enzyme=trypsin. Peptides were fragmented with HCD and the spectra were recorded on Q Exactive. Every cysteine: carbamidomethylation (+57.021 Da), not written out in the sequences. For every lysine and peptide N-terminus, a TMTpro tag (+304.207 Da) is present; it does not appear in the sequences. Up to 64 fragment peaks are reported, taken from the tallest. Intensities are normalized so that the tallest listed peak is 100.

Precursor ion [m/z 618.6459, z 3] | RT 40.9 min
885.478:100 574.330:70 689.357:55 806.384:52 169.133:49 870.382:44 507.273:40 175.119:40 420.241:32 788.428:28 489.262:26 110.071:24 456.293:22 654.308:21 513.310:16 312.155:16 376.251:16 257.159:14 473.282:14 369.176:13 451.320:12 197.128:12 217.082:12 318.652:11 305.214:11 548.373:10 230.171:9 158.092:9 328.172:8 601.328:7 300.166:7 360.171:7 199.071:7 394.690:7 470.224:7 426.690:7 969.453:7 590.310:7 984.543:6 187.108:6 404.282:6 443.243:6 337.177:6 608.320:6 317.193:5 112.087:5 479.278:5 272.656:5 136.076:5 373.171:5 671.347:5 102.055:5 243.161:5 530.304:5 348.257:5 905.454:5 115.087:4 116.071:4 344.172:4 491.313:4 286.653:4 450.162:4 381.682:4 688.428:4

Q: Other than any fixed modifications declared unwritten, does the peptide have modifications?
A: Yes. To report: oxidation on M3.

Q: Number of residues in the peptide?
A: It has 15 residues.

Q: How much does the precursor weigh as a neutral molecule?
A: From (m/z − 1.00728) × 3 we get 1852.916 Da.

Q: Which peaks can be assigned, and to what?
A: immonium R-17 112.087 | y1-17 158.092 | internal VP-28 169.133 | y1 175.119 | internal VP 197.128 | internal TD-18 199.071 | internal TD 217.082 | y3-17 300.166 | tag ion 305.214 | internal DVP 312.155 | y3 317.193 | internal VDTG 373.171 | b1 420.241 | y9^2+ 443.243 | internal PVDTG 470.224 | y5 473.282 | a2 479.278 | b2-18 489.262 | b2 507.273 | y6 574.330 | b3-64 590.310 | b3 654.308 | y7-18 671.347 | y7 689.357 | y8 788.428 | b5-64 806.384 | b5 870.382 | y9 885.478 | b6-64 905.454 | b6 969.453 | y10 984.543

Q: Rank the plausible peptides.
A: DSM(ox)TDVPVDTGVAAR
Estimated confidence: 99%
Not ruled out: none close